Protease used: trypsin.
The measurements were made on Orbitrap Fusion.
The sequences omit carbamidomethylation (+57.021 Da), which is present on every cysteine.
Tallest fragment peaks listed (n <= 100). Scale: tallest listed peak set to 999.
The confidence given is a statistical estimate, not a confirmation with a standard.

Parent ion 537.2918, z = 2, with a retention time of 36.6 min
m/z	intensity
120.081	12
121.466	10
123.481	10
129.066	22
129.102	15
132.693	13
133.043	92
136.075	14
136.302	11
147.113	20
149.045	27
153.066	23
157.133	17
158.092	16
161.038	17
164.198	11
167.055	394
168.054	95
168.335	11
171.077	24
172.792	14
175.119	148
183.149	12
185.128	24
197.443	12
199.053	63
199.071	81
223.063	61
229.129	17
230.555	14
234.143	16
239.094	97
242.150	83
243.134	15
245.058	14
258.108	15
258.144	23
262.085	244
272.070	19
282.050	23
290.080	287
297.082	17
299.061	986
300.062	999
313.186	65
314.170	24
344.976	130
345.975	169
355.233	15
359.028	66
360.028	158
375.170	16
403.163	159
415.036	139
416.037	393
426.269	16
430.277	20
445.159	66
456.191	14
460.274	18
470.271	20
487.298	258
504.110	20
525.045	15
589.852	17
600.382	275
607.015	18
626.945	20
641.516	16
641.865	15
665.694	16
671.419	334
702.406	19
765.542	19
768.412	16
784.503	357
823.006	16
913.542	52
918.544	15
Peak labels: 784.503 is y8, 671.419 is y7, 290.080 is b2, 600.382 is y6, 487.298 is y5, 262.085 is a2, 403.163 is b3, 175.119 is y1, 133.043 is a1, 242.150 is ALG internal, 313.186 is ALGA internal, 913.542 is y9, 314.170 is ELA internal, 470.271 is y5-NH3, 430.277 is y4, 272.070 is b2-H2O, 229.129 is y2-NH3, 158.092 is y1-NH3, 375.170 is a3, 355.233 is LALG internal, 456.191 is b4-H2O
Candidate peptides:
1. CELALGALAR 99%
Mods: only the fixed ones
Calculated monoisotopic mass: 1072.5699 Da
Precursor mass error: -0.8 ppm
Matched intensity: 35%
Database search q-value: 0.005
Order not fixed by the main ion series: A7-A9